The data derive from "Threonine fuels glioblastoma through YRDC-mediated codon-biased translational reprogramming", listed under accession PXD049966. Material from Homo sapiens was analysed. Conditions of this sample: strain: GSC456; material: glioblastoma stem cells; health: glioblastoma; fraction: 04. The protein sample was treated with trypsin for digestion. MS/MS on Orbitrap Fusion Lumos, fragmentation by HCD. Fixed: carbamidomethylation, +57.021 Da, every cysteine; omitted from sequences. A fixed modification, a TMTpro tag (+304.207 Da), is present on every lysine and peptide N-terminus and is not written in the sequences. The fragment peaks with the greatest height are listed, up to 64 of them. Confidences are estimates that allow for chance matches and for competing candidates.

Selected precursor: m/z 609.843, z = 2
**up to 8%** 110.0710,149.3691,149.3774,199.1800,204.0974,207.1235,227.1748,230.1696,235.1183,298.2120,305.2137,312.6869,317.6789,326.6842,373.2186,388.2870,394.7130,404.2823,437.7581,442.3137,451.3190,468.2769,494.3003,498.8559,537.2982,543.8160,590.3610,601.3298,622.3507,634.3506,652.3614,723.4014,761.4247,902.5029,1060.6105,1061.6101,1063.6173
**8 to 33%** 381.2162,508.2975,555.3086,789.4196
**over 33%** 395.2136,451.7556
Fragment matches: b4^2+ at 395.2136; b5^2+ at 451.7556; b2 at 555.3086; b6^2+ at 508.2975; b4 at 789.4196; immonium H at 110.0710; b2-H2O at 537.2982; b7^2+ at 543.8160; b3-H2O at 634.3506; b3 at 652.3614; b1 at 468.2769; a4 at 761.4247; p-NH3^2+ at 601.3298; y2 at 204.0974; int LL at 227.1748; cleaved tag at 305.2137; b5 at 902.5029; int PH-CO at 207.1235; int PH at 235.1183; int LLA at 298.2120; int LL-CO at 199.1800
Proposed sequence: YSPHLLAN (very high)
Theoretical neutral mass: 1217.6729 Da
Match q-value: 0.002
Protein match: Adenosine deaminase (ADA, P00813)
Position in protein: 102-109
Species: Homo sapiens
Observed mass: 1217.671 Da
Stretches of unproven order: none